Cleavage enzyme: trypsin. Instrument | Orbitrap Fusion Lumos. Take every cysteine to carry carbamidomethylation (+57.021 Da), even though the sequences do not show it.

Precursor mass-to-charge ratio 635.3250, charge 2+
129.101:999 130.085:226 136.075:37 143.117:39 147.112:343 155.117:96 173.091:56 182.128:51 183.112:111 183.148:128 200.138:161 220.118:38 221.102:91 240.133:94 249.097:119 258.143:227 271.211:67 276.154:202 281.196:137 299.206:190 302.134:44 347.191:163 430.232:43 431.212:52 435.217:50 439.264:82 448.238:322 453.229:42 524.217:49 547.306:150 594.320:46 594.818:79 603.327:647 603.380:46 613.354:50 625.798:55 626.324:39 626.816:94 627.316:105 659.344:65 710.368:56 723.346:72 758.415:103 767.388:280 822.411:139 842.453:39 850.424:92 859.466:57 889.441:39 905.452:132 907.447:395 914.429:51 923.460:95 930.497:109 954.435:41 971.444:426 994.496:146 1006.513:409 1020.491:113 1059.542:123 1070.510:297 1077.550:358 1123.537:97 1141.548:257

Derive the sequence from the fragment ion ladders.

Taking the precursor at m/z 635.3250 with its charge of 2+, we get a neutral mass of 1268.635 Da.

The y series goes from the C-terminus, and its starting value is water plus a proton (19.018):
y1 147.112: +128.094 = K
y2 276.154: +129.042 = E
y3 347.191: +71.037 = A
y4 448.238: +101.047 = T
y5 547.306: +99.068 = V
y6 710.368: +163.062 = Y
y7 767.388: +57.020 = G
y8 914.429: +147.041 = M(+15.99)
y9 971.444: +57.015 = G
y10 1070.510: +99.066 = V
y11 1141.548: +71.038 = A
Between the last y ion and the whole peptide (MH+): 128.09 = K

Reading the b ions from the N-terminus, with a proton (1.007) as the start:
b2 200.138: +199.131 = a gap that could be A + K
b3 299.206: +99.068 = V
b? 723.346: +424.140 = residues not identified by this step
b? 822.411: +99.065 = V
b? 923.460: +101.049 = T
b? 994.496: +71.036 = A
b? 1123.537: +129.041 = E
Between the last b ion and the whole peptide (MH+ - H2O): 128.10 = K

It matches KAVGM[+15.9949]GYVTAEK, which is 1268.643 Da by calculation.

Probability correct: 99%
What each peak is: 129.101 -> y1-H2O; 130.085 -> y1-NH3; 136.075 -> imm(Y); 147.112 -> y1; 173.091 -> int. TA; 182.128 -> b2-H2O; 183.112 -> b2-NH3; 200.138 -> b2; 258.143 -> y2-H2O; 271.211 -> a3; 276.154 -> y2; 281.196 -> b3-H2O; 299.206 -> b3; 302.134 -> int. TAE; 347.191 -> y3; 430.232 -> y4-H2O; 431.212 -> y4-NH3; 439.264 -> b5-CH4SO; 448.238 -> y4; 453.229 -> b9-H2O(2+); 547.306 -> y5; 603.327 -> prec-CH4SO(2+); 626.324 -> prec-H2O(2+); 626.816 -> prec-NH3(2+); 627.316 -> prec-NH3(2+) isotope; 659.344 -> b7-CH4SO; 710.368 -> y6; 723.346 -> b7; 758.415 -> b8-CH4SO; 767.388 -> y7; 822.411 -> b8; 850.424 -> y8-CH4SO; 859.466 -> b9-CH4SO; 905.452 -> b9-H2O; 907.447 -> y9-CH4SO; 914.429 -> y8; 923.460 -> b9; 930.497 -> b10-CH4SO; 971.444 -> y9; 994.496 -> b10; 1006.513 -> y10-CH4SO; 1059.542 -> b11-CH4SO; 1070.510 -> y10; 1077.550 -> y11-CH4SO; 1123.537 -> b11; 1141.548 -> y11